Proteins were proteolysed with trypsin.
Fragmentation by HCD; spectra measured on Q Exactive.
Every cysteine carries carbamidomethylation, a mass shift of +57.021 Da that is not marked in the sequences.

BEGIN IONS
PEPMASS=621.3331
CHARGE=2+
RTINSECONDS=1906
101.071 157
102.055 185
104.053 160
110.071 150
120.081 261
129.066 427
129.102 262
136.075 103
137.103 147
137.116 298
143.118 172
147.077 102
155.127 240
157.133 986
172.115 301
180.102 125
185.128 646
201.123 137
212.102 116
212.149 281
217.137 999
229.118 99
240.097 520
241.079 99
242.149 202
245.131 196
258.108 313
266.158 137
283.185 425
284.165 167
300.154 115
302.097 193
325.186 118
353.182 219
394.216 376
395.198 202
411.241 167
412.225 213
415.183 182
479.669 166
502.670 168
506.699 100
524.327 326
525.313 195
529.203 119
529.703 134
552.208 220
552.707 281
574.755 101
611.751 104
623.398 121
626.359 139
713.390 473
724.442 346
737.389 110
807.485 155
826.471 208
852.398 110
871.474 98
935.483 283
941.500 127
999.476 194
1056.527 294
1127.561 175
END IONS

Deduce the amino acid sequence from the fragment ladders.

Precursor neutral mass is 1240.652 Da (m/z 621.3331, charge state 2+).

y series, reading in from the C-terminus, initial value water plus a proton (19.018):
y1 155.127: +136.109 = K(+8.01)
y2 212.149: +57.022 = G
y3 283.185: +71.036 = A
y4 411.241: +128.056 = Q
y5 524.327: +113.086 = L/I
y6 623.398: +99.071 = V
y7 724.442: +101.044 = T
y8 871.474: +147.032 = M(+15.99)
From: last y ion; to: whole peptide (MH+); difference: 370.18 = an unassigned stretch

Sequence with mass gaps: (370.18 Da)M(+15.99)TVLQAGK(+8.01). L = Leu or Ile.

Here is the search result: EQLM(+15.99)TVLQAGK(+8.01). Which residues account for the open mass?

370.18 = EQL (calculated 370.185)
Total: 1240.658 Da calculated, 1240.652 Da from the precursor.

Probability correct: 0.99
Ions assigned: Imm-Q at 101.071 | a1 at 102.055 | Imm-M at 104.053 | y1-18 at 137.116 | y1 at 155.127 | y2 at 212.149 | b2-18 at 240.097 | b2-17 at 241.079 | b2 at 258.108 | y3-17 at 266.158 | y3 at 283.185 | b3-18 at 353.182 | y4-17 at 394.216 | y4 at 411.241 | y5 at 524.327 | y6 at 623.398 | y7 at 724.442 | y8-64 at 807.485 | y8 at 871.474